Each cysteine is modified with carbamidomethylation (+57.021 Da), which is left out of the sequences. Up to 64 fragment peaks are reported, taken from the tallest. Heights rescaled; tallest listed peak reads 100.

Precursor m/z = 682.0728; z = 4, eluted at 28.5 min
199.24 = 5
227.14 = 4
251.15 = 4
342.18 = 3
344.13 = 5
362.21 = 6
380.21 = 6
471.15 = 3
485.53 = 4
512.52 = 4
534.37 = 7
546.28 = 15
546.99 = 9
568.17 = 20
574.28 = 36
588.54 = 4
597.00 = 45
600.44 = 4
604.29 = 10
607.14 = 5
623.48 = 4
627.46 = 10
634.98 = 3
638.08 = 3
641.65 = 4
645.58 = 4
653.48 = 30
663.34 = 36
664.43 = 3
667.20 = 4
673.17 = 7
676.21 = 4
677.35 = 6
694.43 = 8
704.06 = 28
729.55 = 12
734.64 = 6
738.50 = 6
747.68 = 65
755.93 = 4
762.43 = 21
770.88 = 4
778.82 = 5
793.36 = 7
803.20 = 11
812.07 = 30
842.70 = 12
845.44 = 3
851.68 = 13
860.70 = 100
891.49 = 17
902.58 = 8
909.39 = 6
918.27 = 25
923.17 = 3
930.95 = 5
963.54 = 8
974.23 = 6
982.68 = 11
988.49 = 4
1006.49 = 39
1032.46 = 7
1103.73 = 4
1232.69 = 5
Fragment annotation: 251.15 b2; 362.21 b3-H2O; 380.21 b3; 534.37 b5; 546.28 y9++; 568.17 y15-H2O+++; 574.28 y15+++; 597.00 y10++; 623.48 y4; 653.48 y11++; 663.34 b6; 664.43 b6 13C; 704.06 y12++; 747.68 y13++; 762.43 b7; 803.20 y14-H2O++; 812.07 y14++; 860.70 y15++; 891.49 b8; 902.58 y7-H2O; 918.27 y16++; 982.68 y17++; 988.49 b9-H2O; 1006.49 b9; 1103.73 b10; 1232.69 b11
Likeliest peptide: HLEPGEVEDPESTITGNPAEYRER, 0.99
Elemental formula: C115H177N33O44; Mass error: -0.2 ppm; Share of listed intensity explained: 72%; Bond coverage: 14 of 23; Order not fixed by the main ion series: H1-L2, P4-G5, G16-E20, Y21-R24

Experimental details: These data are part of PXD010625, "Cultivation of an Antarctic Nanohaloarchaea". The sample: run type: fraction series; organism: Candidatus Nanohaloarchaeum antarcticus with Halorubrum lacusprofundi (enrichment co-culture); material: cells (whole cell protein extract); extract: SDS-PAGE gel slice, in-gel trypsin digest; fraction: gel slice 175-315 kDa. Proteolysis was carried out with trypsin. Measured on Orbitrap Fusion Lumos. Low-resolution MS/MS; allow 0.5 m/z on fragment masses.